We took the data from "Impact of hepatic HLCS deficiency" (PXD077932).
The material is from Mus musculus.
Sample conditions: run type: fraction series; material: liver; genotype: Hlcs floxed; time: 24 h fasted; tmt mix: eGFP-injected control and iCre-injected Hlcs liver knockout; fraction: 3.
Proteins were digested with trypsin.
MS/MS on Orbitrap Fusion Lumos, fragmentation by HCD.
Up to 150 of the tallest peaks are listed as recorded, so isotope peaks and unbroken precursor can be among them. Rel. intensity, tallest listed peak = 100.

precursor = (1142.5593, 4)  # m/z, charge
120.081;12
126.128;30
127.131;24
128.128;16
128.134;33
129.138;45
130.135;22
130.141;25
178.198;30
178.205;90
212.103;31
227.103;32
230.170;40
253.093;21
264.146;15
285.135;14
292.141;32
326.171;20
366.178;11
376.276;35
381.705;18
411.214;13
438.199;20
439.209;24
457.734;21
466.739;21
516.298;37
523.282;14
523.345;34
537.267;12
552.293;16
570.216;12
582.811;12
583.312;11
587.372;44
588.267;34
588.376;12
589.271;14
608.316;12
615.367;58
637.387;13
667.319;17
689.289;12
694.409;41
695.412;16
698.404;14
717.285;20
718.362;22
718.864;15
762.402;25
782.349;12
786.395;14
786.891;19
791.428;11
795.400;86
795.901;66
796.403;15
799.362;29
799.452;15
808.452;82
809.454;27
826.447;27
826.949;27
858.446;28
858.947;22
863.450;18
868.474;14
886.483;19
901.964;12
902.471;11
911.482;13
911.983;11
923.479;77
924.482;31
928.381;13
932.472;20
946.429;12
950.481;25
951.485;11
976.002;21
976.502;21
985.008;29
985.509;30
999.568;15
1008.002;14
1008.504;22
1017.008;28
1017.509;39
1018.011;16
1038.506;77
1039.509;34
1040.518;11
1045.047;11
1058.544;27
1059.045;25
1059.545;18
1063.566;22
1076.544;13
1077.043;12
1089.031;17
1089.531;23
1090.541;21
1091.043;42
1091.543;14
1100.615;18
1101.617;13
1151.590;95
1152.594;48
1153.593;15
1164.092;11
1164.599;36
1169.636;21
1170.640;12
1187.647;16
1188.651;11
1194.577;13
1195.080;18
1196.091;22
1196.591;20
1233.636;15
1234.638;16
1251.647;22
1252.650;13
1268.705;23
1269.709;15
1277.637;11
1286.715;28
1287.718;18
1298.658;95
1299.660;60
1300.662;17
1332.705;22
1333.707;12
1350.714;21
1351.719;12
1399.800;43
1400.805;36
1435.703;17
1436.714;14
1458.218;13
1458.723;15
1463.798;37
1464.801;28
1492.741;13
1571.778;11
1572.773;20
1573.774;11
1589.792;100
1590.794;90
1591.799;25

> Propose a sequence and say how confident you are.
[+229.1629]-GTQVM[+15.9949]TSLTSVLHDSTEFPNPEVFDPGHFLDDNGNFK[+229.1629]
Match confidence: confident

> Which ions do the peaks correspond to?
376.276 -> y1, 523.345 -> y2, 637.387 -> y3, 694.409 -> y4, 808.452 -> y5, 923.479 -> y6, 1038.506 -> y7, 1151.590 -> y8, 1298.658 -> y9, 718.362 -> y10(2+), 1492.741 -> y11, 1589.792 -> y12, 795.400 -> y12(2+), 1089.031 -> y17(2+), 1194.577 -> y19(2+), 516.298 -> b3, 615.367 -> b4, 762.402 -> b5, 863.450 -> b6, 950.481 -> b7, 1063.566 -> b8, 1251.647 -> b10, 1350.714 -> b11, 1463.798 -> b12, 858.446 -> b14(2+), 901.964 -> b15(2+), 1017.008 -> b17(2+), 1196.091 -> b20(2+), 791.428 -> y5-NH3, 1571.778 -> y12-H2O, 1572.773 -> y12-NH3, 786.395 -> y12-H2O(2+), 786.891 -> y12-NH3(2+), 698.404 -> b5-CH4SO, 799.452 -> b6-CH4SO, 886.483 -> b7-CH4SO, 932.472 -> b7-H2O, 999.568 -> b8-CH4SO, 1100.615 -> b9-CH4SO, 1187.647 -> b10-CH4SO, 1233.636 -> b10-H2O, 1286.715 -> b11-CH4SO, 1332.705 -> b11-H2O, 1399.800 -> b12-CH4SO, 1008.002 -> b17-H2O(2+), 587.372 -> a4, 212.103 -> int PN, 227.103 -> int PE, 253.093 -> int HD, 285.135 -> int HF, 292.141 -> int PGH, 326.171 -> int PEV, 366.178 -> int LHD, 438.199 -> int PNPE, 439.209 -> int PGHF, 537.267 -> int PNPEV, 552.293 -> int PGHFL, 588.267 -> int PEVFD, 667.319 -> int PGHFLD, 120.081 -> imm F, 230.170 -> cleaved tag, 126.128 -> reporter ion, 127.131 -> reporter ion, 128.128 -> reporter ion, 128.134 -> reporter ion, 129.138 -> reporter ion, 130.135 -> reporter ion, 130.141 -> reporter ion, 588.376 -> a4 iso1, 589.271 -> int PEVFD iso1, 695.412 -> y4 iso1, 718.864 -> y10(2+) iso1, 795.901 -> y12(2+) iso1, 796.403 -> y12(2+) iso2, 809.454 -> y5 iso1, 858.947 -> b14(2+) iso1, 902.471 -> b15(2+) iso1, 924.482 -> y6 iso1, 951.485 -> b7 iso1, 1008.504 -> b17-H2O(2+) iso1, 1017.509 -> b17(2+) iso1, 1018.011 -> b17(2+) iso2, 1039.509 -> y7 iso1, 1040.518 -> y7 iso2, 1089.531 -> y17(2+) iso1, 1101.617 -> b9-CH4SO iso1, 1152.594 -> y8 iso1, 1153.593 -> y8 iso2, 1188.651 -> b10-CH4SO iso1, 1195.080 -> y19(2+) iso1, 1196.591 -> b20(2+) iso1, 1234.638 -> b10-H2O iso1, 1252.650 -> b10 iso1, 1287.718 -> b11-CH4SO iso1, 1299.660 -> y9 iso1, 1300.662 -> y9 iso2, 1333.707 -> b11-H2O iso1, 1351.719 -> b11 iso1, 1400.805 -> b12-CH4SO iso1, 1464.801 -> b12 iso1, 1573.774 -> y12-NH3 iso1, 1590.794 -> y12 iso1, 1591.799 -> y12 iso2

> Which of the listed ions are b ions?
b3, b4, b5, b6, b7, b8, b10, b11, b12, b14, b15, b17 and b20.

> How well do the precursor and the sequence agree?
The computed m/z is 1142.5587; the error is therefore +0.6 ppm.

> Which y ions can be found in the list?
y1, y2, y3, y4, y5, y6, y7, y8, y9, y10, y11, y12, y17 and y19.

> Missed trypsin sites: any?
Count: 0.